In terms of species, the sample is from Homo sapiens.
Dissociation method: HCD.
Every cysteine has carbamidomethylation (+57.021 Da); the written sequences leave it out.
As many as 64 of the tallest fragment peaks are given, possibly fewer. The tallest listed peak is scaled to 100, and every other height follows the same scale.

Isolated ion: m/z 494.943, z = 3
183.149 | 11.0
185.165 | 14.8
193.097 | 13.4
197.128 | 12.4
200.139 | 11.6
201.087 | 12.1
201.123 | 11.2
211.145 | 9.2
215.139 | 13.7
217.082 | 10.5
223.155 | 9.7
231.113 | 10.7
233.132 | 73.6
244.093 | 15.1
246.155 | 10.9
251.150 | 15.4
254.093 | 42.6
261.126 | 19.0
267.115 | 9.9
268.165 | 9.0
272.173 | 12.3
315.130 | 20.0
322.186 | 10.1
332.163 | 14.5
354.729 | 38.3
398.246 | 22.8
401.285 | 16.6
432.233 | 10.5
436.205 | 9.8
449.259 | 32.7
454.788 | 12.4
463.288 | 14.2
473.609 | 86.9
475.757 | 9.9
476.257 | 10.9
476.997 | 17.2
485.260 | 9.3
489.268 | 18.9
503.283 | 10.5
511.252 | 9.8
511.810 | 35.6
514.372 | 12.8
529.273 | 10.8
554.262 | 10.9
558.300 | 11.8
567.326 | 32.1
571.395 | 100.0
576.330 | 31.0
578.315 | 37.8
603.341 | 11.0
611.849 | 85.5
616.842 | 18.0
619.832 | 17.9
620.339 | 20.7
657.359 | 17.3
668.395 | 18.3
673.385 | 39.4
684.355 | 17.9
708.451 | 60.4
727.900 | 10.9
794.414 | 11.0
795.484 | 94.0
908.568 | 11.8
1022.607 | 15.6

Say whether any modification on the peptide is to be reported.
Yes. To be listed: oxidation on M1.

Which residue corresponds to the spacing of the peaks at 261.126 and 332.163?
The peaks are 71.037 apart, matching alanine (A) with residue mass 71.037.

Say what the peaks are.
  401.285 y3
  514.372 y4
  571.395 y5
  708.451 y6
  354.729 y6++
  795.484 y7
  398.246 y7++
  908.568 y8
  454.788 y8++
  1022.607 y9
  511.810 y9++
  576.330 y10++
  611.849 y11++
  668.395 y12++
  261.126 b2
  332.163 b3
  567.326 y10-H2O++
  603.341 y11-NH3++
  197.128 b2-CH4SO
  268.165 b3-CH4SO
  511.252 b5-CH4SO
  233.132 a2
  473.609 precursor-CH4SO+++
  489.268 precursor-NH3+++
  201.087 int AE
  201.123 int IS
  244.093 int EN
  315.130 int AEN

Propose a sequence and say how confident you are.
M[Oxidation]LAENISHGLLLR
Certainty: 99%
Other contenders: -